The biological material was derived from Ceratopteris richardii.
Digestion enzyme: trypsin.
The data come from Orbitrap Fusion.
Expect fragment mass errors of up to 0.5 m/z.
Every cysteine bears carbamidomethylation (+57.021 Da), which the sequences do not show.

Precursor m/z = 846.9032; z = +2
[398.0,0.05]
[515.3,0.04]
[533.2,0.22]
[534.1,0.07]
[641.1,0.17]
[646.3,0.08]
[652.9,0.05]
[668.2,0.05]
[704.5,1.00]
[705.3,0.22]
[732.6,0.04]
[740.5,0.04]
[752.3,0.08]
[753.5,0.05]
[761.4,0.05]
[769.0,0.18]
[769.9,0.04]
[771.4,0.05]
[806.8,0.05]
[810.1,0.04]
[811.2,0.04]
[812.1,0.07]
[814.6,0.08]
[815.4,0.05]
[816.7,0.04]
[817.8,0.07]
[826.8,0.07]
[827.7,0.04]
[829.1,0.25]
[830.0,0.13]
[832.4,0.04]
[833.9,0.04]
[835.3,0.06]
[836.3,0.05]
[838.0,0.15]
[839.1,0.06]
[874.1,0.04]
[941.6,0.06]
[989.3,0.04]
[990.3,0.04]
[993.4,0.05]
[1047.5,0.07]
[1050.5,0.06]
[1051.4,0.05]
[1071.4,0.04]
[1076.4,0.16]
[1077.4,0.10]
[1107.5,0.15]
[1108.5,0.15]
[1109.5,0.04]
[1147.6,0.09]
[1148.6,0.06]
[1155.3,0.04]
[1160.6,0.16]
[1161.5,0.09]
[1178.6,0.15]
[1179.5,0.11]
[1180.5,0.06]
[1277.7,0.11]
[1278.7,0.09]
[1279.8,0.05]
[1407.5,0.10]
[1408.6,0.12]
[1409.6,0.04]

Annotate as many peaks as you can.
533.2  y5
646.3  y6
761.4  y7
1076.4  y10
1147.6  y11
1407.5  y13
769.0  y14^2
1047.5  b10
1160.6  b11
515.3  y5-H2O
704.5  y13^2 or b7
838.0  p-H2O^2
534.1  y5 isotope
1077.4  y10 isotope
1148.6  y11 isotope
1161.5  b11 isotope

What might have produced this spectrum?
GVEPYASDLDLPSSDK
Confidence: 99%